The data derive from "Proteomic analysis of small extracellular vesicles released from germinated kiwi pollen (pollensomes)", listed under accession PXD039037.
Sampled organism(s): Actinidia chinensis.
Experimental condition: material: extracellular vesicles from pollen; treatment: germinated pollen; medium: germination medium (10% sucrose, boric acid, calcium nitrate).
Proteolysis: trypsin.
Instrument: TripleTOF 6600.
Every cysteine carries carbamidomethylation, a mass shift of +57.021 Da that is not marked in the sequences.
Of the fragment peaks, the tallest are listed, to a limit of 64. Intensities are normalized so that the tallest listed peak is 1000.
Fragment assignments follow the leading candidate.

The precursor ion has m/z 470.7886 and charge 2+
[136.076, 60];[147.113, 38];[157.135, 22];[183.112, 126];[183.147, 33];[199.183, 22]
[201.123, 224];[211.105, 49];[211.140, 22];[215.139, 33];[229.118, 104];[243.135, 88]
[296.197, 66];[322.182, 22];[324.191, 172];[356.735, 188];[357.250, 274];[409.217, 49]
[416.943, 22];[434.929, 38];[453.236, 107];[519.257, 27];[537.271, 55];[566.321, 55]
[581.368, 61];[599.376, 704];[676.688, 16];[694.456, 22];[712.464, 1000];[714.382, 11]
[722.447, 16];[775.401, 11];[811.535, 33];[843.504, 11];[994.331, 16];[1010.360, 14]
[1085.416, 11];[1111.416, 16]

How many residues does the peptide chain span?
It has 8 residues.

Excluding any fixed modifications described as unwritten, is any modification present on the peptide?
No, none to report.

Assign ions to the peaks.
147.113,y1
357.250,y3
599.376,y5
712.464,y6
356.735,y6 2+
811.535,y7
229.118,b2
581.368,y5-H2O
694.456,y6-H2O
211.105,b2-H2O
324.191,b3-H2O
453.236,b4-H2O
566.321,b5-H2O
201.123,a2
215.139,int. IE-CO
243.135,int. IE

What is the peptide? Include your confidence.
1) EVIELPIK | 99%